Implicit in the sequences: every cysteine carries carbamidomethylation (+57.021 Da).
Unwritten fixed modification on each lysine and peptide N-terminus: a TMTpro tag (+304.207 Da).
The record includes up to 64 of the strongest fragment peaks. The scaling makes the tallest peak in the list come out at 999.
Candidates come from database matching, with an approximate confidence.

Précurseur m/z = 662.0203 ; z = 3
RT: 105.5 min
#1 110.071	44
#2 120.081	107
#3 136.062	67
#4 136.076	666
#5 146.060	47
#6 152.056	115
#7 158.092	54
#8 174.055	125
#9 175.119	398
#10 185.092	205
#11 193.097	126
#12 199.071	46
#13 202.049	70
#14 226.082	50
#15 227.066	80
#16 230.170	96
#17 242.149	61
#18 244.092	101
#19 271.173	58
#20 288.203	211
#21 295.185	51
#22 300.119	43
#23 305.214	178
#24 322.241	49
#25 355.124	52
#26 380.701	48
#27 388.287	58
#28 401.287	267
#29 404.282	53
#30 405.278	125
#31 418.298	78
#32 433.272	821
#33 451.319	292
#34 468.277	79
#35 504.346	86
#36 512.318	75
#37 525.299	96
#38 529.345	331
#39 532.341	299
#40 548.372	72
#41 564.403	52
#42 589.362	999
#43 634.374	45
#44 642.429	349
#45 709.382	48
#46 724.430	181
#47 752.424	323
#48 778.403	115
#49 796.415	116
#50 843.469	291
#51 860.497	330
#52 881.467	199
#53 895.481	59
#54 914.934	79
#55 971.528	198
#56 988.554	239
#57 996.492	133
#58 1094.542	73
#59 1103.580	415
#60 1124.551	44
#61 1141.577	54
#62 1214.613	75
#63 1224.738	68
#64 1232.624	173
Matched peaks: y1 175.119, y2 288.203, y3 401.287, y4 529.345, y5 642.429, y6 860.497, y7 988.554, y8 1103.580, y9 1232.624, b1 433.272, b2 532.341, b3 589.362, b4 752.424, b5 881.467, b6 996.492, b7 1124.551, y1-NH3 158.092, y2-NH3 271.173, y4-NH3 512.318, y6-NH3 843.469, y7-NH3 971.528, y9-H2O 1214.613, a1 405.278, a2 504.346, a4 724.430, int. LQ 242.149, int. DQ 244.092, immonium Y 136.076, tag ion 305.214
Candidate: QVGYEDQW[+31.9898]LQLLR (highly likely, 90%)
Calculated monoisotopic mass: 1983.0386 Da
Bond coverage: 12 of 12
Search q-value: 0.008
Protein: Multifunctional procollagen lysine hydroxylase and glycosyltransferase LH3 (Plod3, Q9R0E1)
Residues: 619-631
Measured neutral mass: 1983.039 Da
Order not fixed by the main ion series: none

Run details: Material from Mus musculus was analysed. Experimental condition: material: chondrocytes; extract: phosphopeptide enriched (Fe-NTA); fraction: 07. The proteins underwent trypsin digestion. MS/MS acquired on Orbitrap Fusion Lumos.